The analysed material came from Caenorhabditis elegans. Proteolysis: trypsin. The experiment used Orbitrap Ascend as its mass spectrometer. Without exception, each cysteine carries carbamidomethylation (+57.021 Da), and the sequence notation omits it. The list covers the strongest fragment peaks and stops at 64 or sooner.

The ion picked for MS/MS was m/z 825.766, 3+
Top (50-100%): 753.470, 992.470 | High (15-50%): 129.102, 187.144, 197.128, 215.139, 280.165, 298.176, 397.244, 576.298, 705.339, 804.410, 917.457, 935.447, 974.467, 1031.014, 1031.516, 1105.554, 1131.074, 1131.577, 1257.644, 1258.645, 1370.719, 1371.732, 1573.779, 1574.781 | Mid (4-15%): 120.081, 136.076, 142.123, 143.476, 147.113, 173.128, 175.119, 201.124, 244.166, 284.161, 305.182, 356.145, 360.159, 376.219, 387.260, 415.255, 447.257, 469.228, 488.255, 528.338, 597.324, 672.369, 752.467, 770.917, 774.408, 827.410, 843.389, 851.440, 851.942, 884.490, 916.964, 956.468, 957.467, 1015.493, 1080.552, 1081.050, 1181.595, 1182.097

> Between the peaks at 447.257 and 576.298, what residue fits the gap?
Gap 129.041: glutamate (E), residue mass 129.043.

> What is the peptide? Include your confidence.
ITTVLN(deam)MKPEEILGMVEEAAGTK 0.98

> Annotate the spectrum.
m/z 129.102: y1-H2O
m/z 147.113: y1
m/z 173.128: int. TV-CO
m/z 187.144: a2
m/z 197.128: b2-H2O
m/z 201.124: int. TV
m/z 215.139: b2
m/z 298.176: b3-H2O
m/z 305.182: y3
m/z 356.145: int. PEE
m/z 360.159: int. LN(deam)M
m/z 376.219: y4
m/z 387.260: a4
m/z 397.244: b4-H2O
m/z 415.255: b4
m/z 447.257: y5
m/z 469.228: int. PEEI
m/z 488.255: int. LN(deam)MK
m/z 528.338: b5
m/z 576.298: y6
m/z 705.339: y7
m/z 770.917: b14^2
m/z 774.408: b7
m/z 804.410: y8
m/z 851.440: y16^2
m/z 851.942: y16^2+i
m/z 884.490: b8-H2O
m/z 916.964: y17^2
m/z 917.457: y17^2+i
m/z 935.447: y9
m/z 974.467: y18^2
m/z 992.470: y10
m/z 1031.014: y19^2
m/z 1031.516: y19^2+i
m/z 1080.552: y20^2
m/z 1081.050: y20^2+i
m/z 1105.554: y11
m/z 1131.074: y21^2
m/z 1131.577: y21^2+i
m/z 1181.595: y22^2
m/z 1182.097: y22^2+i
m/z 1257.644: b11
m/z 1258.645: b11+i
m/z 1370.719: b12
m/z 1371.732: b12+i
m/z 1573.779: y15
m/z 1574.781: y15+i

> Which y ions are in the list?
y1, y3, y4, y5, y6, y7, y8, y9, y10, y11, y15, y16, y17, y18, y19, y20, y21 and y22.

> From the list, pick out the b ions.
b2, b4, b5, b7, b11, b12 and b14.

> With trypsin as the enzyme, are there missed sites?
No missed sites.